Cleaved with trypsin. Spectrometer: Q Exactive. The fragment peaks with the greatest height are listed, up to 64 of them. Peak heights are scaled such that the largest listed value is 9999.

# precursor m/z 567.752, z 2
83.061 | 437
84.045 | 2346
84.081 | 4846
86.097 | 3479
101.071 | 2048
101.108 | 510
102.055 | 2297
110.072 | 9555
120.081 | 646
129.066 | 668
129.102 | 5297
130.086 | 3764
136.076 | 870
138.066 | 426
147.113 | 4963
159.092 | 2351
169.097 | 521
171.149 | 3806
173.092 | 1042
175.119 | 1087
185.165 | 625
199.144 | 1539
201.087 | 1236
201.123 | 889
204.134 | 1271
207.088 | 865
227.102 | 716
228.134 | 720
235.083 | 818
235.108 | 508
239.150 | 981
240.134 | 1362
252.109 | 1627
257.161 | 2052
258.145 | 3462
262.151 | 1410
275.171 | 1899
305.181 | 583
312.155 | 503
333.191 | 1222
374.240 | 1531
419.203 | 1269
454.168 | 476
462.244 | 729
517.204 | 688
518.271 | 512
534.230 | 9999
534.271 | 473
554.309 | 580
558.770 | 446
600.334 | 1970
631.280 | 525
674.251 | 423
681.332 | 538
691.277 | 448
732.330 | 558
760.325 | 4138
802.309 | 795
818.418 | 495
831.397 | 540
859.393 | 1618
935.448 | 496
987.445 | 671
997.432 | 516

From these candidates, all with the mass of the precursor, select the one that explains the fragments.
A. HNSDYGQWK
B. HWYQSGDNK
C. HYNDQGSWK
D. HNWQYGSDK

A. The counts of b and y ions that match are 9 for A, 2 for B, 4 for C and 3 for D.

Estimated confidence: near certain, 99%
What each peak is:
Imm-Q-NH3: 84.045
Imm-K-NH3: 84.081
Imm-Q: 101.071
Imm-K: 101.108
Imm-H: 110.072
y1-H2O+: 129.102
y1-NH3+: 130.086
Imm-Y: 136.076
y1+: 147.113
Imm-W: 159.092
b2-NH3+: 235.083
b2+: 252.109
y2+: 333.191
b4+: 454.168
y4+: 518.271
b6+: 674.251
y5+: 681.332
b7+: 802.309
y8+: 997.432